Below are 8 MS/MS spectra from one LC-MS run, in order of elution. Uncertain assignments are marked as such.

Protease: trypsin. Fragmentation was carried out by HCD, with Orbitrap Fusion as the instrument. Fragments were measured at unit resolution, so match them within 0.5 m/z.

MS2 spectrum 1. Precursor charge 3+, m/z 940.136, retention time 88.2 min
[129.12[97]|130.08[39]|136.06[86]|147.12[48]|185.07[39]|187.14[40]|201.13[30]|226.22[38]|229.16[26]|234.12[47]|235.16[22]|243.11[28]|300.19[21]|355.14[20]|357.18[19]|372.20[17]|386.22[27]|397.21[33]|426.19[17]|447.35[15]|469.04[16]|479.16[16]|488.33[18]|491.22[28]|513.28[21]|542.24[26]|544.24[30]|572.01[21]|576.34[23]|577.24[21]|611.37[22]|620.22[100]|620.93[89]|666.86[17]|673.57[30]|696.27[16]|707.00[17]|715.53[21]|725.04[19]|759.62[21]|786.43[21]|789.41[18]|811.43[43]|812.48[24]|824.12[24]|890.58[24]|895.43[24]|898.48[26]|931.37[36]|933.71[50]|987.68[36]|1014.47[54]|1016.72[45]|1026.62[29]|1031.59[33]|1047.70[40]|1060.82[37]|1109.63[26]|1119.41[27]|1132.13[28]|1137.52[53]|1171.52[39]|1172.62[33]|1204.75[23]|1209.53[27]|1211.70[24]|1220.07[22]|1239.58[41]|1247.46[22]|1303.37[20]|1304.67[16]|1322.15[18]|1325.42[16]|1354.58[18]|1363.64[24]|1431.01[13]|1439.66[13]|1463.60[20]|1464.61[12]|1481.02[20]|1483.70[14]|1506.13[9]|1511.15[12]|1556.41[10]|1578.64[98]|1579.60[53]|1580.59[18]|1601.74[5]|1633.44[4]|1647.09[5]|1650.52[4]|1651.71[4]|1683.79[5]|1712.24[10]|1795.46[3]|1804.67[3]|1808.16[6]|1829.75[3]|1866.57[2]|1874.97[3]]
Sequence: VK[+43.0058]GLIEEMASAYEDPKEVIEFYSK
Reliability: 65%
Also possible: [+43.0058]-VKGLIEEMASAYEDPKEVIEFYSK [15%]
What each peak is (top candidate): y1-H2O at 129.12 | imm. Y at 136.06 | y1 at 147.12 | y2 at 234.12 | a2 at 243.11 | a3 at 300.19 | y3 at 397.21 | y4 at 544.24 | y9++ at 572.01 | y6 at 786.43 | y13++ at 824.12 | y8 or b9 at 1014.47 | b18++ at 1016.72 | b21++ at 1211.70 | y10 at 1239.58 | y11 at 1354.58 | y12 at 1483.70

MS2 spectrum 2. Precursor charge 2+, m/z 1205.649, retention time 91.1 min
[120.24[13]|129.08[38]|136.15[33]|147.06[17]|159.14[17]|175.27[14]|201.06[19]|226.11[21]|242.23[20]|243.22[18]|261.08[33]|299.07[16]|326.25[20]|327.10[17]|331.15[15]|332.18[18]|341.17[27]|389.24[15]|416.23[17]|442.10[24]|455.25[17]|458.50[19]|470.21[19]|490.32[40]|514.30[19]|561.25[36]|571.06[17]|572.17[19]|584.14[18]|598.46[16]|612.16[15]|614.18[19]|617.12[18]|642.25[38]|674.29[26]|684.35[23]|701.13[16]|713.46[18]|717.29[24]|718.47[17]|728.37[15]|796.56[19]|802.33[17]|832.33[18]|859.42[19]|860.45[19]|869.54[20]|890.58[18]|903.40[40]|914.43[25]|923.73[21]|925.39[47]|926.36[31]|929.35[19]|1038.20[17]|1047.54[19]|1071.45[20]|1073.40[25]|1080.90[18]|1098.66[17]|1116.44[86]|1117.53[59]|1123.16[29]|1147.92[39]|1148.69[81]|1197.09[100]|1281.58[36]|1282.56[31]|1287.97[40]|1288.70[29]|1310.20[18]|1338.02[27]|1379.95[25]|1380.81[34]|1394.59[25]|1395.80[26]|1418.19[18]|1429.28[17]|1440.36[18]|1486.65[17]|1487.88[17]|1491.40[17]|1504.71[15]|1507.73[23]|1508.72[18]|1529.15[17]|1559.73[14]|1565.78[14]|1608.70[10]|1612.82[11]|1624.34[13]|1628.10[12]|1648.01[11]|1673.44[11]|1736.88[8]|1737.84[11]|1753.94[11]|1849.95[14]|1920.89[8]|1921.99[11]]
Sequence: N[+0.9840]GLRVTPADQIDIITGALAGTANK
Reliability: 95%
Also possible: -
PTMs: deamidation on N1
Elemental formula: C103H176N30O36
What each peak is: y1-H2O at 129.08 | y1 at 147.06 | y2 at 261.08 | y3 at 332.18 | b4 at 442.10 | y5 at 490.32 | y6 at 561.25 | b6 at 642.25 | y7 at 674.29 | y8-NH3 at 728.37 | y9 at 802.33 | y10 at 903.40 | b9 at 925.39 | b9 13C at 926.36 | y23++ at 1147.92 | b12 at 1281.58 | b12 13C at 1282.56 | b13 at 1394.59 | b14 at 1507.73 | b14 13C at 1508.72 | b15 at 1608.70 | b17 at 1736.88 | b18 at 1849.95 | b19 at 1920.89 | b19 13C at 1921.99

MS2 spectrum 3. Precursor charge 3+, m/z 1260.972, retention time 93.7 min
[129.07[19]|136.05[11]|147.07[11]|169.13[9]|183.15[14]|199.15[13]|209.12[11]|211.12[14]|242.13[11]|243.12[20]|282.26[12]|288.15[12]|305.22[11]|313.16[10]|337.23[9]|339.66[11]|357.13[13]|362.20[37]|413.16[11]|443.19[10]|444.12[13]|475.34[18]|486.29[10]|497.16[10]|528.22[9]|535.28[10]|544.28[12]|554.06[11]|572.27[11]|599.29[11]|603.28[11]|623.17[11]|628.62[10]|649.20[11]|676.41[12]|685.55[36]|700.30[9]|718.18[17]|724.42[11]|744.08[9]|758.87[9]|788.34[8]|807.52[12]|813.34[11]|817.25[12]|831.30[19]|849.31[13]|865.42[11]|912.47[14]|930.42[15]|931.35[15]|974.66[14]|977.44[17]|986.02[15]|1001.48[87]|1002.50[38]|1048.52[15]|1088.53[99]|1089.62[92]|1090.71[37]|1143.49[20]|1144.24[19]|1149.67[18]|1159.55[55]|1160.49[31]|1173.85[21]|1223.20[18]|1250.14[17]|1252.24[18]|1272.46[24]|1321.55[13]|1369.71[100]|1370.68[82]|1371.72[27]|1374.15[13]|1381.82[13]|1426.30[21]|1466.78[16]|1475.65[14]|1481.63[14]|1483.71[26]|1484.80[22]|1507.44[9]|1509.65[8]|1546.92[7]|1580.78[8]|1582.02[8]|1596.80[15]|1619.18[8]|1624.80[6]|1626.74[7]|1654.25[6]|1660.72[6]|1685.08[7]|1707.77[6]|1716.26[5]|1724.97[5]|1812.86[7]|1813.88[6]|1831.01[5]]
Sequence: ADTSSQGALVFLSKDYEIENQNPLASPTNTLLGSAK via the M+1 peak
Reliability: 45%
Also possible: ADTSSQGALVFLSKDYEIEN[+0.9840]QNPLASPTNTLLGSAK [15%]; ADTSSQGALVFLSKDYEIENQN[+0.9840]PLASPTNTLLGSAK [10%]; ADTSSQGALVFLSKDYEIENQ[+0.9840]NPLASPTNTLLGSAK [5%]
What each peak is (top candidate): y1-H2O at 129.07 | imm. Y at 136.05 | y1 at 147.07 | b3 or y3-NH3 at 288.15 | y3 at 305.22 | b4-H2O at 357.13 | y4 at 362.20 | b5-H2O at 444.12 | y5 at 475.34 | y14++ at 685.55 | b8-H2O at 700.30 | b8 at 718.18 | b9-H2O at 813.34 | b9 at 831.30 | b10 at 930.42 | y10 at 1001.48 | y10 13C at 1002.50 | y11 at 1088.53 | y12 at 1159.55 | y12 13C at 1160.49 | y23++ at 1252.24 | y14 at 1369.71 | y14 13C at 1370.68 | y27++ at 1475.65 | y15 at 1483.71 | y15 13C at 1484.80 | b30++ at 1596.80 | y17-H2O at 1707.77 | b17 at 1812.86 | b17 13C at 1813.88

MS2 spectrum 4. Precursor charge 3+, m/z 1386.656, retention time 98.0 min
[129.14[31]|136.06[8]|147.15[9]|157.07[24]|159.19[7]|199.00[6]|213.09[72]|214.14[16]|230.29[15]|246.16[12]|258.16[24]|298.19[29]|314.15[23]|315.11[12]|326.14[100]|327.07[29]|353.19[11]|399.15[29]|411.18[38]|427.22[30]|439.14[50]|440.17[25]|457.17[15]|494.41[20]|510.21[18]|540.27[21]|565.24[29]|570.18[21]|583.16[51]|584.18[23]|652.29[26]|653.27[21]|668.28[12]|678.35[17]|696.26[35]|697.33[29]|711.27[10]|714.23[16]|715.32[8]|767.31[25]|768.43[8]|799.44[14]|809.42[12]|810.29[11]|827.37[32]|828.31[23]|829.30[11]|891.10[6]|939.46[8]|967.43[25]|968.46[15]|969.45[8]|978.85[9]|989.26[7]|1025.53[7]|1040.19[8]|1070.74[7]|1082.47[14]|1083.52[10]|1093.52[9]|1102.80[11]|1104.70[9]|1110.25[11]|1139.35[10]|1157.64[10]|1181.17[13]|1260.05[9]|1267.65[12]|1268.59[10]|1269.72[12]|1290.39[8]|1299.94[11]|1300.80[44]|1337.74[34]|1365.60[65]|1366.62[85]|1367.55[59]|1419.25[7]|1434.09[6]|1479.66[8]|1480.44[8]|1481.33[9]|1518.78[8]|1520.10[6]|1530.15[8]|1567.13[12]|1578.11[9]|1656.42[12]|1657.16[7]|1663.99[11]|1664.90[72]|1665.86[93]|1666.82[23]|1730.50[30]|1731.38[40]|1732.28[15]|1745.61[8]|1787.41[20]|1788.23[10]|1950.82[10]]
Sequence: GVTPDIVM[+15.9949]PTGNEETETGEKFEDNALPWDSIDAATYVK via the M+2 peak
Reliability: 65%
Also possible: GVTPDIVM[+15.9949]PTGN[+0.9840]EETETGEKFEDNALPWDSIDAATYVK via the M+1 peak [20%]
What each peak is (top candidate): a2 or y1-H2O at 129.14 | imm. Y at 136.06 | y1 at 147.15 | b2 at 157.07 | imm. W at 159.19 | y2 at 246.16 | b3 at 258.16 | y4 at 510.21 | b6-H2O at 565.24 | b6 at 583.16 | b6 13C at 584.18 | y6 at 652.29 | y7 at 767.31 | y7 13C at 768.43 | y9 at 967.43 | y9 13C at 968.46 | y10 at 1082.47 | y10 13C at 1083.52 | y23++ at 1299.94 | y12 at 1365.60 | y26++ at 1479.66 | y15 or y30++ at 1663.99 | y32++ at 1787.41

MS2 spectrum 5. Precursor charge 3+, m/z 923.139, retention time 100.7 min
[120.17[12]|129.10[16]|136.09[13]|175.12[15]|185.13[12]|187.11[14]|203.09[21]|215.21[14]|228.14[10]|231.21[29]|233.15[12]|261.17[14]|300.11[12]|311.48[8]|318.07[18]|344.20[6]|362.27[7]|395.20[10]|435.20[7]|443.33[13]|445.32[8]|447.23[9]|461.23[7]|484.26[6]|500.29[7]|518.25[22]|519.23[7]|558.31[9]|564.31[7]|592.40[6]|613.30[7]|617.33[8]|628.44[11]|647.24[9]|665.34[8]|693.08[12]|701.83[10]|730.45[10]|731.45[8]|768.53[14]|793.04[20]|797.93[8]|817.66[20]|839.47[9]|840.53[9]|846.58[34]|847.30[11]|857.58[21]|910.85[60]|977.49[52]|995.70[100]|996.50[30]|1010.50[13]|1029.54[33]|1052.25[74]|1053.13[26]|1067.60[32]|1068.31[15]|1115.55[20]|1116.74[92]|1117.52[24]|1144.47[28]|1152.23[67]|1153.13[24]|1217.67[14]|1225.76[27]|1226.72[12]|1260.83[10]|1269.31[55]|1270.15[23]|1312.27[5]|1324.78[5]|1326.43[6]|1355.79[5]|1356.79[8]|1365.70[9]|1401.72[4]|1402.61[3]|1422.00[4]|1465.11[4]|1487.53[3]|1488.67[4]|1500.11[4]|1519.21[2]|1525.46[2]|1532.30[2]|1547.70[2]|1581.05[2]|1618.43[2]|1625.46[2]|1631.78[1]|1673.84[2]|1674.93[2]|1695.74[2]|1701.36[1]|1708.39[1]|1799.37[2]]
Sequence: TESFAQ[+0.9840]LFEESLKEIETRPGSIVR
Reliability: 99%
Also possible: -
PTMs: deamidation on Q6
Elemental formula: C122H195N31O42
What each peak is: imm. F at 120.17 | y1 at 175.12 | a2 at 203.09 | b2 at 231.21 | b4++ at 233.15 | b3-H2O at 300.11 | b3 at 318.07 | y8++ at 443.33 | b4-H2O at 447.23 | b5-H2O at 518.25 | b5-H2O 13C at 519.23 | y10++ at 564.31 | b10++ at 592.40 | y6 at 628.44 | b6-H2O at 647.24 | b6 at 665.34 | y12++ at 693.08 | y18+++ at 701.83 | y20+++ at 768.53 | y14++ at 793.04 | y21+++ at 817.66 | y22+++ at 846.58 | y15++ at 857.58 | y17++ at 995.70 | y18++ at 1052.25 | y19++ at 1116.74 | y20++ at 1152.23 | y21++ at 1225.76 | y22++ at 1269.31 | y23-H2O++ at 1324.78

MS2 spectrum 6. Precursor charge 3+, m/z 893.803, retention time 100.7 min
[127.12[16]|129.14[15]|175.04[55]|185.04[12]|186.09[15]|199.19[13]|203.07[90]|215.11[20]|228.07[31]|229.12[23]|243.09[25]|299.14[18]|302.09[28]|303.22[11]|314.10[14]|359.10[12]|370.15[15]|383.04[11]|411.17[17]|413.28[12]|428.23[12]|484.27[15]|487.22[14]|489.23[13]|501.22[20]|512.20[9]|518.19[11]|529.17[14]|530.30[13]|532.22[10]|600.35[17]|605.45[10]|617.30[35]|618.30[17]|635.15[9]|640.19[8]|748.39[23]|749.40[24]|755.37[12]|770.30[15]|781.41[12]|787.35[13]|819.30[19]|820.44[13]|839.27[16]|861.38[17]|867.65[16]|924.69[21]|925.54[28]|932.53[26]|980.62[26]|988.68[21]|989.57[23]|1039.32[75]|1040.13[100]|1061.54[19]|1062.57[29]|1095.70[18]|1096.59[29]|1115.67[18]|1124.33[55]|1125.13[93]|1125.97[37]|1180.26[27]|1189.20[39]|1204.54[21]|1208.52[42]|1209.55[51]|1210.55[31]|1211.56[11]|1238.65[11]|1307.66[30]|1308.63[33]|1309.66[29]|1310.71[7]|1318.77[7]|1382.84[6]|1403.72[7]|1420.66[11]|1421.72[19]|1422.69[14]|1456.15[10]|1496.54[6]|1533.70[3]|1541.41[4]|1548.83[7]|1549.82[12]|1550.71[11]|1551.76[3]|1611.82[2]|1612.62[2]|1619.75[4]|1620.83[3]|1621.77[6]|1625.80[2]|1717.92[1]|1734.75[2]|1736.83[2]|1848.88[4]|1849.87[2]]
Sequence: AMVQGITQNNAQITFEALMSNLRK via the M+1 peak
Reliability: 99%
Also possible: -
PTMs: none
Elemental formula: C114H192N34O36S2
What each peak is: y1-H2O at 129.14 | a2 at 175.04 | b2-H2O at 185.04 | b2 at 203.07 | b3 at 302.09 | y2 at 303.22 | b5 at 487.22 | y4 at 530.30 | b6 or y5-NH3 at 600.35 | y5 at 617.30 | y5 13C at 618.30 | y6 at 748.39 | y7 at 861.38 | y16++ at 925.54 | y8 at 932.53 | y17-H2O++ at 980.62 | y17++ at 989.57 | y18++ at 1040.13 | y9 at 1061.54 | y19++ at 1096.59 | y20++ at 1125.13 | y21++ at 1189.20 | y10 at 1208.52 | y22++ at 1238.65 | y11 at 1309.66 | y11 13C at 1310.71 | y13-NH3 at 1533.70 | y14 at 1621.77

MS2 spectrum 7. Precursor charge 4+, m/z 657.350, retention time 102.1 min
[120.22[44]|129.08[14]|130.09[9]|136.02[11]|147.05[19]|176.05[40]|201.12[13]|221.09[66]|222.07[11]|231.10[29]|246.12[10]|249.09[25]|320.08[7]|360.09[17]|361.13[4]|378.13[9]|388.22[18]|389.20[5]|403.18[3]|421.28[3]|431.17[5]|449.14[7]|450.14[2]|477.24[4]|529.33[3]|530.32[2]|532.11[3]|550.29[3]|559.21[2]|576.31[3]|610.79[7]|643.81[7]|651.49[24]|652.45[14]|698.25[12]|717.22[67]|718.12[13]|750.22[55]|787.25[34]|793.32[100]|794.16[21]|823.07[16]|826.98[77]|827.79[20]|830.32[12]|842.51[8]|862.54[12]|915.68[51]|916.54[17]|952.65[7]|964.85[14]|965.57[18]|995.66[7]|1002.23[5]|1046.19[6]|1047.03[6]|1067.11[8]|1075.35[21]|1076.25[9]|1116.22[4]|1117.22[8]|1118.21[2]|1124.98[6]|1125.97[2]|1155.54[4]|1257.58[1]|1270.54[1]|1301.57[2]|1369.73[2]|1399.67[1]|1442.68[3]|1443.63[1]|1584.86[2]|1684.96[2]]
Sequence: FTEVGYVGKEVDSIIRDLTDAAVK via the M+1 peak
Reliability: 90%
Also possible: -
PTMs: none
Elemental formula: C117H189N29O39
What each peak is: imm. F at 120.22 | y1-H2O at 129.08 | imm. Y at 136.02 | y1 at 147.05 | a2 at 221.09 | b2-H2O at 231.10 | y2 at 246.12 | b2 at 249.09 | b3-H2O at 360.09 | b3-H2O 13C at 361.13 | b3 at 378.13 | y4 at 388.22 | y4 13C at 389.20 | a4 at 449.14 | b4 at 477.24 | y17+++ at 610.79 | y18+++ at 643.81 | y12++ at 651.49 | y19+++ at 698.25 | y7 or y20+++ at 717.22 | y21+++ at 750.22 | y22-H2O+++ at 787.25 | y22+++ at 793.32 | y15++ at 823.07 | y23+++ at 826.98 | y17++ at 915.68 | y18++ at 964.85 | y20++ at 1075.35 | y12 at 1301.57

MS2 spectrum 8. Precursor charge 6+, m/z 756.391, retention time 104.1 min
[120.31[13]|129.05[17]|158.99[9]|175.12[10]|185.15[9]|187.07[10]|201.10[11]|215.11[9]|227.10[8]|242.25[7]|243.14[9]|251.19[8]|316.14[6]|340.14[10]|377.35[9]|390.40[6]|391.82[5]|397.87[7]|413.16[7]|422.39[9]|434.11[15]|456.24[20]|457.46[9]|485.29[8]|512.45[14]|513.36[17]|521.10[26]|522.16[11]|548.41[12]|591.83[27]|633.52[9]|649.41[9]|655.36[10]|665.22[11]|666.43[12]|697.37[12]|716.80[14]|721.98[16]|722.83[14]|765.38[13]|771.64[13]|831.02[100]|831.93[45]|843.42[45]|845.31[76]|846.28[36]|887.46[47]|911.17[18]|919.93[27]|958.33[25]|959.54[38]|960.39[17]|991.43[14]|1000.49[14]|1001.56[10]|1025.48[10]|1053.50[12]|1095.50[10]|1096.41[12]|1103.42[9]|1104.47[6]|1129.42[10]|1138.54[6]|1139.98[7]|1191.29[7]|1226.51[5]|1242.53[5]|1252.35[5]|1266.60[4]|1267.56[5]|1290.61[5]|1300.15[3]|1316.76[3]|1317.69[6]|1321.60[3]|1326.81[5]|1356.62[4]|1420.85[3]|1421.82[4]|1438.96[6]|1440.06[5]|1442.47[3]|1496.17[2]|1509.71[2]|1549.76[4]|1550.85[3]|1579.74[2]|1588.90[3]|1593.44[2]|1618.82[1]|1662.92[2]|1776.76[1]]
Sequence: IRFTTSHPIEFTDDIIEVYRDTPELVSFLHLPVQSGSDR via the M+3 peak
Reliability: 99%
Also possible: -
PTMs: none
Elemental formula: C204H313N53O64
What each peak is: y1 at 175.12 | a2 at 242.25 | b7++ at 422.39 | y4 at 434.11 | y5 at 521.10 | y5 13C at 522.16 | y10++ at 548.41 | b10++ at 591.83 | b11++ at 665.22 | y13++ at 721.98 | b14++ at 831.02 | b7 at 843.42 | y8 at 845.31 | y8 13C at 846.28 | b15++ at 887.46 | y24+++ at 919.93 | y9 at 958.33 | b24+++ at 959.54 | a9 at 1025.48 | b9 at 1053.50 | y10 at 1095.50 | b22-H2O++ at 1316.76